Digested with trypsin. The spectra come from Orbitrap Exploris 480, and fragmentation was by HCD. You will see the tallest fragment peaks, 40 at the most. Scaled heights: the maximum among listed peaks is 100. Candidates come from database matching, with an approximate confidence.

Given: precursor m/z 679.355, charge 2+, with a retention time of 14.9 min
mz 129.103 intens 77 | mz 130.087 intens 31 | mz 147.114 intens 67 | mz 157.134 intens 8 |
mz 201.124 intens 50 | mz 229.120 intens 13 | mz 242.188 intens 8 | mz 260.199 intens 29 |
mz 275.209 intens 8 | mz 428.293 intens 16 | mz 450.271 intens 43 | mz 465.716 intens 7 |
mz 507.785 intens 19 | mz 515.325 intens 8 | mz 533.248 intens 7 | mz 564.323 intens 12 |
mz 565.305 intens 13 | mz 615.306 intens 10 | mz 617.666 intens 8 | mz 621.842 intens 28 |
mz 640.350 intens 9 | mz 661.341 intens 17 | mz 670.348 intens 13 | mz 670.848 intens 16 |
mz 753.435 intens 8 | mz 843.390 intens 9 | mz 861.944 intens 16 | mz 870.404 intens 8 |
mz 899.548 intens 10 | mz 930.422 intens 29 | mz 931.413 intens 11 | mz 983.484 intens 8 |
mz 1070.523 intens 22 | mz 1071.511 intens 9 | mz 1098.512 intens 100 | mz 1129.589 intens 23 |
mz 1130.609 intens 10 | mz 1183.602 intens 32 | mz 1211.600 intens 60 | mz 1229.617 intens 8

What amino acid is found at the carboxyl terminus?
K = lysine.

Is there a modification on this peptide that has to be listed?
The answer is no.

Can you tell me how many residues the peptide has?
12 residues.

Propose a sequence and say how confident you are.
DIDDVRESPALK (high, 99%)

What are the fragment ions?
y1-H2O (129.103) | y1-NH3 (130.087) | y1 (147.114) | a2 (201.124) | b2 (229.120) | y2-H2O (242.188) | y2 (260.199) | y4 (428.293) | y8++ (450.271) | b8++ (465.716) | y9++ (507.785) | y5 (515.325) | y10++ (565.305) | y11++ (621.842) | prec-H2O++ (670.348) | prec-NH3++ (670.848) | b7 (843.390) | b8 (930.422) | a10 (1070.523) | b10 (1098.512) | y10 (1129.589) | a11 (1183.602) | b11 (1211.600)

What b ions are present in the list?
b2, b7, b8, b10 and b11.